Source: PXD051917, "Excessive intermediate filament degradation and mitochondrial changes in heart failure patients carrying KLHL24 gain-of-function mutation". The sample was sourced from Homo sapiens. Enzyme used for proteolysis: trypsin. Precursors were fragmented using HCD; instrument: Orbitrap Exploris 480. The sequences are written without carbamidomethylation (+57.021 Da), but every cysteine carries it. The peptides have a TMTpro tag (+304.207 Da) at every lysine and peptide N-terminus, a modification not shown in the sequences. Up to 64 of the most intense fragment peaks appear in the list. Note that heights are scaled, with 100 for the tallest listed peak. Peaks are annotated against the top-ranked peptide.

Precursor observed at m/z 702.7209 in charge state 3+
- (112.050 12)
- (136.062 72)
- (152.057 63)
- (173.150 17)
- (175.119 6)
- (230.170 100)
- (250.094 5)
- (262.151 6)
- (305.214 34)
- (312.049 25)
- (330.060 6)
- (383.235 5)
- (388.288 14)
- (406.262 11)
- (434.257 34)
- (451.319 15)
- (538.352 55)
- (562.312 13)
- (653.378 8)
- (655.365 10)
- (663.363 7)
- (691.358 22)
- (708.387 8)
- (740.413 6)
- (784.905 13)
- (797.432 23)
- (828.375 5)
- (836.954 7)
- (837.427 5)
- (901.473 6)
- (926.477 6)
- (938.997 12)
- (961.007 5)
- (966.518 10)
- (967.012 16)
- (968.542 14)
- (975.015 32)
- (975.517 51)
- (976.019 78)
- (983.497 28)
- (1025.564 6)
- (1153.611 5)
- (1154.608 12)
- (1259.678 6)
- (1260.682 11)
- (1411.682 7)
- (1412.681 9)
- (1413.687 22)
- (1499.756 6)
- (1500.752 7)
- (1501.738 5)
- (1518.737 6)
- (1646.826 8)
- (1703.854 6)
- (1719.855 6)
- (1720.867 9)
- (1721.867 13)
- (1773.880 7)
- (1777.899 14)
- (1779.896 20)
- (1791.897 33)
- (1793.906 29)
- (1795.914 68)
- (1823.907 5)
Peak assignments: 451.319 = y_1, 538.352 = y_2, 653.378 = y_3, 740.413 = y_4, 797.432 = y_5, 926.477 = y_6, 983.497 = y_7, 836.954 = y_10^2, 434.257 = b_1, 562.312 = b_2, 691.358 = b_3, 655.365 = b_6^2, 784.905 = b_9^2, 406.262 = a_1, 663.363 = a_3, 305.214 = cleaved tag
Candidates:
- EQEKGEGSDSK - almost certain
PTMs: only the fixed ones; Cleavages seen: 10 of 10; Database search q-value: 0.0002; From protein: La-related protein 1 (LARP1, Q6PKG0); Protein positions: 208-218; Taxon: Homo sapiens